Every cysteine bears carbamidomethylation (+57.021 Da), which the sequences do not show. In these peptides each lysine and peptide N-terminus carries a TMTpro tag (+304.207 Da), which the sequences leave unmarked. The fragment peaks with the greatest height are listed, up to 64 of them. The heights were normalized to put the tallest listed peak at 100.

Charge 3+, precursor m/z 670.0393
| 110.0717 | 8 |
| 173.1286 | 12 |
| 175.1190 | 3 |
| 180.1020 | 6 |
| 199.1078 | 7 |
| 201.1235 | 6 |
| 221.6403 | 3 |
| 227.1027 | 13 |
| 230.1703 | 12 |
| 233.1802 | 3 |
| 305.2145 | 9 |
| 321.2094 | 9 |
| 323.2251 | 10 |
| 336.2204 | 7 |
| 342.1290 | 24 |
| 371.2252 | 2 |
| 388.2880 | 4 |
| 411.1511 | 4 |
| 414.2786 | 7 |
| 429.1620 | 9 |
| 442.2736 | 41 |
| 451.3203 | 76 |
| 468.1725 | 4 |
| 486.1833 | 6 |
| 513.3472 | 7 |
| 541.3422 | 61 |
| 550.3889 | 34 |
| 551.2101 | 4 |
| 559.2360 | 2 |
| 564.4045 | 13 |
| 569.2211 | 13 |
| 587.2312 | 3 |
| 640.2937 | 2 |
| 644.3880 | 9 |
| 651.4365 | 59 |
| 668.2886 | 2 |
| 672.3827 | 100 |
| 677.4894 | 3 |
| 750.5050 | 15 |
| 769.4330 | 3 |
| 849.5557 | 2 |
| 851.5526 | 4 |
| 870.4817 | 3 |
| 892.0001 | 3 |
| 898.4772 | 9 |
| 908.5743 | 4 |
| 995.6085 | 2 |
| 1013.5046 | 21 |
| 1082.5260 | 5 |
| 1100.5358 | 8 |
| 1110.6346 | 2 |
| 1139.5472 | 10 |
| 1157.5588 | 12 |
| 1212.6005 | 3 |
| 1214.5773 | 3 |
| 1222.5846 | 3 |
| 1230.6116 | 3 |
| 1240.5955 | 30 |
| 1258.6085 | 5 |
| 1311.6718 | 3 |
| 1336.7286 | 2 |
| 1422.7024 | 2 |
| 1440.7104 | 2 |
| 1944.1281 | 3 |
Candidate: HVMPEDSGTVTVK (firm, 99%)
Chemical formula: C75[13C]14H148N18[15N]4O27S; Explained intensity: 83%; Cleavages seen: 12 of 12; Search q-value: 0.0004; Organism: Python bivittatus
Annotated peaks: 672.3827 = b3; 451.3203 = y1; 541.3422 = b2; 651.4365 = y3; 442.2736 = b1; 550.3889 = y2; 1240.5955 = b9-H2O; 342.1290 = internal-PED; 1013.5046 = b6; 750.5050 = y4; 227.1027 = internal-PE; 1157.5588 = b8; 173.1286 = internal-TV-CO; 1139.5472 = b8-H2O; 305.2145 = tag ion; 898.4772 = b5; 644.3880 = a3; 429.1620 = internal-PEDS; 110.0717 = imm. H; 1100.5358 = b7; 414.2786 = a1; 199.1078 = internal-PE-CO; 513.3472 = a2; 201.1235 = internal-TV; 486.1833 = internal-PEDSG; 1258.6085 = b9; 1082.5260 = b7-H2O; 908.5743 = y6; 851.5526 = y5; 1230.6116 = a9; 587.2312 = internal-PEDSGT; 221.6403 = b1 2+; 769.4330 = b4; 870.4817 = a5; 1440.7104 = b11-H2O; 995.6085 = y7; 1110.6346 = y8; 1336.7286 = y10

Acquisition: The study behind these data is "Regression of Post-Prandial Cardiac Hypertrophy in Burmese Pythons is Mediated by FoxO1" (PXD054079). Sample from Python bivittatus. The sample: material: heart ventricle tissue; mixed: pooled feeding timepoints (TMT multiplex). Peptides were produced with trypsin as the protease. Acquisition was done on Q Exactive HF-X. Peaks come from MaxQuant's processed lists, in which most multiply charged fragments are given as 1+.